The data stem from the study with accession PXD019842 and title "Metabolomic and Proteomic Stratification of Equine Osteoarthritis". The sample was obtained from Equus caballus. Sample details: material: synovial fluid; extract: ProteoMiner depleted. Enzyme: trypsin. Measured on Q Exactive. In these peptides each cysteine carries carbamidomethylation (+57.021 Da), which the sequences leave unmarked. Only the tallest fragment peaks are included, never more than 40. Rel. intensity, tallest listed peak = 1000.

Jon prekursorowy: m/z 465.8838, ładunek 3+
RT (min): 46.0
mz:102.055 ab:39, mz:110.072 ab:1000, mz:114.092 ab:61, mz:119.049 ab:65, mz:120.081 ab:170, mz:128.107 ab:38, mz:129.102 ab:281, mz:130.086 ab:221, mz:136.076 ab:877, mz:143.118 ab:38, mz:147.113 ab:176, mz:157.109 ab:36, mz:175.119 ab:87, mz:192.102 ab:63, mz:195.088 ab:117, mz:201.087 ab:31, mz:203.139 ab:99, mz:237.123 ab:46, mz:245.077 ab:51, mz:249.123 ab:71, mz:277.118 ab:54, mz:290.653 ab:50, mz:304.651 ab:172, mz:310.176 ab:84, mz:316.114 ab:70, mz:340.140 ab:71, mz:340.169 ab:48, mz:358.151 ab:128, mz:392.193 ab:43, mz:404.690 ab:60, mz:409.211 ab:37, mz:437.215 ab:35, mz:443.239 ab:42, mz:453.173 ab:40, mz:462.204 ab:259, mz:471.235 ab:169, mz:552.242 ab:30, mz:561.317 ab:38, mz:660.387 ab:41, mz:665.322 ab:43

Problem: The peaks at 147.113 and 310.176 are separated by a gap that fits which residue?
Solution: Taking the difference yields 163.063, in agreement with tyrosine (Y), residue mass 163.063.

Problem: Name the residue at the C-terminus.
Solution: That is lysine (K).

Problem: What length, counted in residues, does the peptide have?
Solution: Number of residues: 11.

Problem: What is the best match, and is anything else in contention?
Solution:
* HGYLHAEDYYK (confidence 99%)

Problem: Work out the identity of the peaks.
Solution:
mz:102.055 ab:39 imm E, mz:110.072 ab:1000 imm H, mz:114.092 ab:61 ?, mz:119.049 ab:65 ?, mz:120.081 ab:170 ?, mz:128.107 ab:38 ?, mz:129.102 ab:281 y1-H2O, mz:130.086 ab:221 y1-NH3, mz:136.076 ab:877 imm Y, mz:143.118 ab:38 ?, mz:147.113 ab:176 y1, mz:157.109 ab:36 ?, mz:175.119 ab:87 ?, mz:192.102 ab:63 ?, mz:195.088 ab:117 b2, mz:201.087 ab:31 int(AE), mz:203.139 ab:99 ?, mz:237.123 ab:46 y3++, mz:245.077 ab:51 int(ED), mz:249.123 ab:71 ?, mz:277.118 ab:54 ?, mz:290.653 ab:50 ?, mz:304.651 ab:172 b5++, mz:310.176 ab:84 y2, mz:316.114 ab:70 int(AED), mz:340.140 ab:71 b3-H2O, mz:340.169 ab:48 b6++, mz:358.151 ab:128 b3, mz:392.193 ab:43 ?, mz:404.690 ab:60 b7++, mz:409.211 ab:37 ?, mz:437.215 ab:35 ?, mz:443.239 ab:42 a4, mz:453.173 ab:40 int(HAED), mz:462.204 ab:259 b8++, mz:471.235 ab:169 b4, mz:552.242 ab:30 ?, mz:561.317 ab:38 ?, mz:660.387 ab:41 ?, mz:665.322 ab:43 ?

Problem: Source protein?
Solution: Complement factor H (CFH, F7E3H8), residues 340 to 350.

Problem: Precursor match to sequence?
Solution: Calc. m/z 465.8824, error +2.9 ppm.